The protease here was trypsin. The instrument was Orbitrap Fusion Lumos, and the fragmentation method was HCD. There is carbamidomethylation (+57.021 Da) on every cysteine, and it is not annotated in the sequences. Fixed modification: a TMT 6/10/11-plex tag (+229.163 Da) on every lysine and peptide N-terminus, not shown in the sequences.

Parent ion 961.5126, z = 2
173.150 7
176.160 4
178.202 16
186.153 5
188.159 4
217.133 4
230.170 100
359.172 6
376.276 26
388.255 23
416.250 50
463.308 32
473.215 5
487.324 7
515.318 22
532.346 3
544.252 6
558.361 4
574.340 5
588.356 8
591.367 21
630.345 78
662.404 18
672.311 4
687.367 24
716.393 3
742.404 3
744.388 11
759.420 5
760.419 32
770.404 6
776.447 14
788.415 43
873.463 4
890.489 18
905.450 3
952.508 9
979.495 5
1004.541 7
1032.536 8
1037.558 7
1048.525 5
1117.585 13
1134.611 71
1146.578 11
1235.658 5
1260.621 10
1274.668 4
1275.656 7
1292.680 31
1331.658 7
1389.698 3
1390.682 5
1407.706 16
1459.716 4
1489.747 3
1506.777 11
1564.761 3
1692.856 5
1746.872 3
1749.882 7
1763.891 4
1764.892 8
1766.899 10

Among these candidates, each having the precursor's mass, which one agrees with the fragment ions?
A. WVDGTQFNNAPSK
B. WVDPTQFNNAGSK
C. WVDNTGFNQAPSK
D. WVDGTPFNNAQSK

Answer: D
Matches (b and y ions) = 13 for A, 11 for B, 10 for C and 22 for D.

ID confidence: secure
Ion assignments:
230.170  tag ion
359.172  PFN internal
376.276  y1
388.255  a1
416.250  b1
463.308  y2
473.215  PFNN internal
487.324  a2
515.318  b2
544.252  PFNNA internal
574.340  y3-NH3
591.367  y3
630.345  b3
662.404  y4
672.311  PFNNAQ internal
687.367  b4
759.420  y5-NH3
760.419  a5
770.404  b5-H2O
776.447  y5
788.415  b5
873.463  y6-NH3
890.489  y6
952.508  prec-H2O++
1004.541  a7
1032.536  b7
1037.558  y7
1117.585  y8-NH3
1134.611  y8
1146.578  b8
1235.658  y9
1260.621  b9
1274.668  y10-H2O
1275.656  y10-NH3
1292.680  y10
1331.658  b10
1389.698  y11-H2O
1390.682  y11-NH3
1407.706  y11
1459.716  b11
1489.747  y12-NH3
1506.777  y12